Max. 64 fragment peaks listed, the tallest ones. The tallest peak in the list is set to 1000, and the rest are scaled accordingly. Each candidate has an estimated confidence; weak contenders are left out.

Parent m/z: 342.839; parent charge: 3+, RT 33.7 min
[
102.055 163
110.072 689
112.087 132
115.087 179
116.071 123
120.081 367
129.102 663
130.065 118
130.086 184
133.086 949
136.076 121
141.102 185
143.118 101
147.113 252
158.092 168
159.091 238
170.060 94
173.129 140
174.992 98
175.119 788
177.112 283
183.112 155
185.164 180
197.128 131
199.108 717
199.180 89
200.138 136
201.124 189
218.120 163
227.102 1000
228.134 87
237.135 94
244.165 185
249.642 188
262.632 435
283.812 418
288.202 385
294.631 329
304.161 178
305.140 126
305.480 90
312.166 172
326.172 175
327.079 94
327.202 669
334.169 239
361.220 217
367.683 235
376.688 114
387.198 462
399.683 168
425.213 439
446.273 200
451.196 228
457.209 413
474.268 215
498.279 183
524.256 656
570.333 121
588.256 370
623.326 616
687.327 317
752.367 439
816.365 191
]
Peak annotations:
mz,ion
175.119,y_1 +R
304.161,y_2 +E
451.196,y_3 +M[Oxidation]
588.256,y_4 +H
294.631,y_4 2+
687.327,y_5 +V
816.365,y_6 +E
457.209,y_7 2+ +P
158.092,y_1-NH3
387.198,y_3-CH4SO
524.256,y_4-CH4SO
262.632,y_4-CH4SO 2+
623.326,y_5-CH4SO
752.367,y_6-CH4SO
399.683,y_6-H2O 2+
425.213,y_7-CH4SO 2+
326.172,internal-PEV
102.055,Imm-E
110.072,Imm-H
112.087,Imm-R-NH3
Putative peptide: LPEVHM[Oxidation]ER - 0.99
Modified residues: oxidation on M6
Calculated mass: 1025.4964 Da
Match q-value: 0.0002
Observed mass: 1025.495 Da

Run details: Material from Chlorella vulgaris was analysed. Experimental condition: material: whole cells; treatment: spark discharge; extract: pellet; time: directly processed. The digesting enzyme was trypsin. The mass spectrometer used was Q Exactive, with HCD as the fragmentation method.